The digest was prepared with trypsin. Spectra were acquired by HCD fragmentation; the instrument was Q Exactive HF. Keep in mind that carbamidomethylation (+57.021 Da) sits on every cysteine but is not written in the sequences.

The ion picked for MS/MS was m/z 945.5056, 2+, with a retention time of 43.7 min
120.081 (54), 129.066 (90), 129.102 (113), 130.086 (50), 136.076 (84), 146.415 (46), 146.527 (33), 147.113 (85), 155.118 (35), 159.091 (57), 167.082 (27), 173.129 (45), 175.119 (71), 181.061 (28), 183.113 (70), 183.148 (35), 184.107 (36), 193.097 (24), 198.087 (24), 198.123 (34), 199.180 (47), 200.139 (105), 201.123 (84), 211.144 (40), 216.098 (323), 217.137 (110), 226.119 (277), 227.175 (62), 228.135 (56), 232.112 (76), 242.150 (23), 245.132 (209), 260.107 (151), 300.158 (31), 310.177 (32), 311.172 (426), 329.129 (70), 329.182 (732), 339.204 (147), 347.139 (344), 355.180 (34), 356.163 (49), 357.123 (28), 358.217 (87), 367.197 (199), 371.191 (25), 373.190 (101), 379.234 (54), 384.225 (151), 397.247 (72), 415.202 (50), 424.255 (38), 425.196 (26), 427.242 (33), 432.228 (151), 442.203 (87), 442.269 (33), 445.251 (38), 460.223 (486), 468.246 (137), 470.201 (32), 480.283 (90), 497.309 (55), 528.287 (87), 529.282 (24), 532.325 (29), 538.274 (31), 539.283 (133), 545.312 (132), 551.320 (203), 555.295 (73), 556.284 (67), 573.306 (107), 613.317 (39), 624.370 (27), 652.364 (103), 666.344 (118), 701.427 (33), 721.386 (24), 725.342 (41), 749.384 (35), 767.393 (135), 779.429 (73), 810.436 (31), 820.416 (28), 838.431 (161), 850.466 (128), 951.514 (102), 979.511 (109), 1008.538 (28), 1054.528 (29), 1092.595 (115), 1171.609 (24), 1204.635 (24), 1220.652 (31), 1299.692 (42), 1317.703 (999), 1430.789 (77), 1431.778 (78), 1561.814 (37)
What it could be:
#1 LSQMLPQLEALDAIGYK | 0.99
Modified residues: none | Bonds covered: 15 of 16 | Order not shown by the fragments: L1-S2
Peak annotations: 129.102 is y1-H2O, 130.086 is y1-NH3, 136.076 is immonium Y, 147.113 is y1, 173.129 is a2, 183.113 is b2-H2O, 183.148 is int(LP-CO), 198.087 is int(SQ-H2O), 198.123 is int(PQ-CO), 201.123 is b2, 211.144 is int(LP), 216.098 is int(SQ), 217.137 is int(ML-CO), 226.119 is int(PQ), 232.112 is int(QM-CO), 242.150 is int(QL), 245.132 is int(ML), 260.107 is int(QM), 300.158 is int(ALD), 310.177 is y2, 311.172 is b3-H2O, 329.129 is int(SQM-H2O), 329.182 is b3, 339.204 is int(LPQ), 347.139 is int(SQM), 367.197 is y3, 371.191 is int(QLE), 373.190 is int(QML), 432.228 is a4, 460.223 is b4, 468.246 is int(PQLE), 480.283 is y4, 539.283 is int(PQLEA), 545.312 is a5, 551.320 is y5, 555.295 is b5-H2O, 556.284 is b5-NH3, 573.306 is b5, 652.364 is int(PQLEAL), 666.344 is y6, 779.429 is y7, 850.466 is y8, 979.511 is y9, 1092.595 is y10, 1220.652 is y11, 1299.692 is y12-H2O, 1317.703 is y12, 1430.789 is y13